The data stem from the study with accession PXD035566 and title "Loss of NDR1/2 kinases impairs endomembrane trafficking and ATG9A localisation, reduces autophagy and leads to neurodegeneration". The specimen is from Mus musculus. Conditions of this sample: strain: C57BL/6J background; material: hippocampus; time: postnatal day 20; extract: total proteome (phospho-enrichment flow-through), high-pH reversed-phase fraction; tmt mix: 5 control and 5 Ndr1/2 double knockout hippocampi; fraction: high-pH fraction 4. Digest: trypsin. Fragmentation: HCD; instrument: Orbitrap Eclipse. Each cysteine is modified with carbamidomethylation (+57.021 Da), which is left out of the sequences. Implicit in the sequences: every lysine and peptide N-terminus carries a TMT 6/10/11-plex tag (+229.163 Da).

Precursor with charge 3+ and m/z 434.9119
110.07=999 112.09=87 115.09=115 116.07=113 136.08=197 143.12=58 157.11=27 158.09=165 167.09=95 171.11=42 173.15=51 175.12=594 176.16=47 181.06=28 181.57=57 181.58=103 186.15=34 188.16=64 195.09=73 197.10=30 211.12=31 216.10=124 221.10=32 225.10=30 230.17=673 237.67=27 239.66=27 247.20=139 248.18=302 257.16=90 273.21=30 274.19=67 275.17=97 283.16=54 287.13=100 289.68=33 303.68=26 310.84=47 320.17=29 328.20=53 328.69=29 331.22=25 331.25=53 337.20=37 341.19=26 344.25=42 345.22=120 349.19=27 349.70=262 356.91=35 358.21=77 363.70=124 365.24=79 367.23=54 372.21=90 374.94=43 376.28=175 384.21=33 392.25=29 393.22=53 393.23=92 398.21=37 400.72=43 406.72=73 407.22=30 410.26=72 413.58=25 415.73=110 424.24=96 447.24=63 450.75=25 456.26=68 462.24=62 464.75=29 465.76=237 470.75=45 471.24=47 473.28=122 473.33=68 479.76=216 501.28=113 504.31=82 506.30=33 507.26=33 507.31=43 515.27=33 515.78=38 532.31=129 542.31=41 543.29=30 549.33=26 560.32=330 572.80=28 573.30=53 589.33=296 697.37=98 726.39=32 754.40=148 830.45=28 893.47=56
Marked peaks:
imm. H	110.07
imm. R-NH3	112.09
imm. Y	136.08
internal-AV-CO	143.12
y1-H2O	157.11
y1-NH3	158.09
internal-GH-CO	167.09
internal-AV	171.11
y1	175.12
internal-GH	195.09
internal-HS-CO	197.10
internal-SQ	216.10
internal-HS	225.10
intact tag	230.17
y2-NH3	257.16
y2	274.19
b2++	275.17
internal-SQA	287.13
b3++	303.68
y3-NH3	328.20
y3	345.22
y6++	349.19
b4-NH3++	363.70
a1	365.24
b4++	372.21
b1	393.23
b5-H2O++	406.72
b5-NH3++	407.22
b5++	415.73
y8-NH3++	447.24
y4-NH3	456.26
b6-H2O++	470.75
b6-NH3++	471.24
y4	473.28
b6++	479.76
b7++	515.27
b7++ M+1	515.78
b2-NH3	532.31
y5-H2O	542.31
y5-NH3	543.29
b2	549.33
y5	560.32
b3-NH3	589.33
y6	697.37
b4-NH3	726.39
y7	754.40
b5	830.45
y8-NH3	893.47
Peptide call: YRGHSQAVR
Conf.: secure
Theoretical neutral mass: 1301.7156 Da | Matched intensity: 65% | Cleavages seen: 8 of 8 | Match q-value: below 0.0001 | Organism: Mus musculus | Precursor neutral mass: 1301.714 Da | Stretches of unproven order: none